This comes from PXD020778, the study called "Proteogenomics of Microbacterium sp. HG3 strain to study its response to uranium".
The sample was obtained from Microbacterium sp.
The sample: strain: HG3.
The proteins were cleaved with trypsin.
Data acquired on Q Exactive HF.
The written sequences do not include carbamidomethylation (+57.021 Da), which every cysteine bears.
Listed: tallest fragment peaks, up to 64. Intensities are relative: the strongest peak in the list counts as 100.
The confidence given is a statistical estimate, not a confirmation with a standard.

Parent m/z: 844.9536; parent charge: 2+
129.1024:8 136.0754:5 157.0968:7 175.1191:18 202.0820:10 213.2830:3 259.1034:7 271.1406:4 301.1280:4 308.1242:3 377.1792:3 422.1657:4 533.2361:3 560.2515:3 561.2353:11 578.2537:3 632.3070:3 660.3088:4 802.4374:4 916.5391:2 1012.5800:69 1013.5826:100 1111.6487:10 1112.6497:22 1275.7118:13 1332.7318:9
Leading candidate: GVNSGYVPLGGVVISDR
ID confidence: fairly high
Formula: C74H121N21O24 | Bonds covered: 7 of 16 | Measured neutral mass: 1687.893 Da | Order not fixed by the main ion series: G1-V2, S4-Y6, P8-L9, G10-I14, S15-D16
Fragment assignments:
129.1024 8 a2
136.0754 5 imm(Y)
157.0968 7 b2
175.1191 18 y1
202.0820 10 int NS
213.2830 3 unassigned
259.1034 7 int NSG
271.1406 4 b3
301.1280 4 unassigned
308.1242 3 int SGY
377.1792 3 y3
422.1657 4 int NSGY
533.2361 3 unassigned
560.2515 3 b6-H2O
561.2353 11 b6-NH3
578.2537 3 b6
632.3070 3 unassigned
660.3088 4 unassigned
802.4374 4 y8
916.5391 2 unassigned
1012.5800 69 y10
1013.5826 100 unassigned
1111.6487 10 y11
1112.6497 22 unassigned
1275.7118 13 unassigned
1332.7318 9 unassigned